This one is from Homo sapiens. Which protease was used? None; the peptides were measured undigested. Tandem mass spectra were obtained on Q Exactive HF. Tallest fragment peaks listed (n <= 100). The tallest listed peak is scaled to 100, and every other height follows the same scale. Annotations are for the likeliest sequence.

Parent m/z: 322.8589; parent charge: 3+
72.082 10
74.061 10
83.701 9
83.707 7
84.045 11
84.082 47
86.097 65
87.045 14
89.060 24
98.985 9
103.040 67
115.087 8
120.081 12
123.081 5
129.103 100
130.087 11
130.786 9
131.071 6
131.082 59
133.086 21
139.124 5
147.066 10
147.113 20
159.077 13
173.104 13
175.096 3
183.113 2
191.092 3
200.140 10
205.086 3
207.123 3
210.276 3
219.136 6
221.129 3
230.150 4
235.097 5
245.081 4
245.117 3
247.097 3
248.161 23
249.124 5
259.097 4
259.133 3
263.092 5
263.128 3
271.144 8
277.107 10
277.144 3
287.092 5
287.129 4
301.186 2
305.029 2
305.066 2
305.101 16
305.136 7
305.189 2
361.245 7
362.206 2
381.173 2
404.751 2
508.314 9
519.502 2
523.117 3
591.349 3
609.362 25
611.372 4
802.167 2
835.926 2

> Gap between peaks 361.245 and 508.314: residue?
The gap comes to 147.069. The residue that fits is phenylalanine (F), residue mass 147.068.

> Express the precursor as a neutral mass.
The calculation (m/z − 1.00728) × 3 returns 965.555 Da.

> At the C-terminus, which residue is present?
Lysine (K)

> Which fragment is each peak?
147.113 [y1 +K], 74.061 [y1(2+)], 248.161 [y2 +T], 361.245 [y3 +I], 508.314 [y4 +F], 609.362 [y5 +T], 404.751 [y7(2+) +AK], 159.077 [b2 +SA], 129.103 [y1-H2O], 130.087 [y1-NH3], 230.150 [y2-H2O], 591.349 [y5-H2O], 221.129 [b5-H2O(2+)], 131.082 [a2], 301.186 [int(AKT)], 362.206 [int(TFI)], 84.082 [K-NH3 immonium], 86.097 [L/I immonium], 120.081 [F immonium]

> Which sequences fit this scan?
1. SAAKTFITK - 99%

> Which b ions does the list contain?
b2.